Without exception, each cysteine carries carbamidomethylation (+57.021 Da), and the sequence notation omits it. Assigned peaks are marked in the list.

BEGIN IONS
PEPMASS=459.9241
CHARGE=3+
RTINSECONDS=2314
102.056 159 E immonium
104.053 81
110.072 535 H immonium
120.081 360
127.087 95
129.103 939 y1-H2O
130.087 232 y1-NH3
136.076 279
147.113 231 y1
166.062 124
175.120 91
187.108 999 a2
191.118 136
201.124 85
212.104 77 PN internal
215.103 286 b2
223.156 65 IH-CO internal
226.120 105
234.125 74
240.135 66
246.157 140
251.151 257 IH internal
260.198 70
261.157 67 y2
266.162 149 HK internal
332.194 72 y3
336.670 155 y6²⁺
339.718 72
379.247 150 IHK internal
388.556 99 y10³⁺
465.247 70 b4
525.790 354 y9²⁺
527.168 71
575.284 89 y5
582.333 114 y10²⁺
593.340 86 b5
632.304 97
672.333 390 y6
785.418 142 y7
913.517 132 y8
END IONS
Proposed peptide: DVIHKIPNEANK
Confidence: 0.99
Mods: none
Theoretical neutral mass: 1376.7412 Da
Intensity explained: 75%
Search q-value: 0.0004
Source protein: Vitellogenin (NEMVEDRAFT_v1g205229, A7S177)

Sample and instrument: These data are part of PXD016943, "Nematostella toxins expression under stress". This sample is of Nematostella vectensis origin. Sample details: material: whole polyps (3 females pooled); strain: North Carolina population; treatment: control (20 °C, normal conditions). The peptides result from digestion with trypsin. Peptides were fragmented with HCD and the spectra were recorded on Q Exactive.